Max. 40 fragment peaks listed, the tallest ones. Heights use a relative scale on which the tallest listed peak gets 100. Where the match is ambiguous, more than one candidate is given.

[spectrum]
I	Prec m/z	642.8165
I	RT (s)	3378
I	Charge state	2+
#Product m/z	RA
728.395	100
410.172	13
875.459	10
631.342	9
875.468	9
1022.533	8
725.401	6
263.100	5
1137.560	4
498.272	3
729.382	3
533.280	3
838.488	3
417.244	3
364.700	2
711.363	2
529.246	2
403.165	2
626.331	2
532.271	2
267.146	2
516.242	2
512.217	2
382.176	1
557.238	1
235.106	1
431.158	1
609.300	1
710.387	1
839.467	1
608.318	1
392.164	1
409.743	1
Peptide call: FDFFPVDELR
Confidence: secure, 99%
Molecular formula: C62H85N13O17; Monoisotopic mass: 1283.6186 Da; Intensity explained: 80%; Bond coverage: 7 of 9; Observed mass: 1283.618 Da; Order not shown by the fragments: E8-R10
What each peak is: y3 (417.24); y4 (532.27); y5 (631.34); y6 (728.40); y6 2+ (364.70); y7 (875.46); y8 (1022.53); y9 (1137.56); b2 (263.10); b3 (410.17); b4 (557.24); y6-H2O (710.39); y6-NH3 (711.36); b3-H2O (392.16); a2 (235.11); a3 (382.18); a4 (529.25)

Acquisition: The sample material stems from Chryseobacterium nematophagum. The sample: material: culture supernatant (secreted proteins); time: overnight culture; extract: TCA precipitation. Proteins were proteolysed with trypsin. Instrument = timsTOF HT.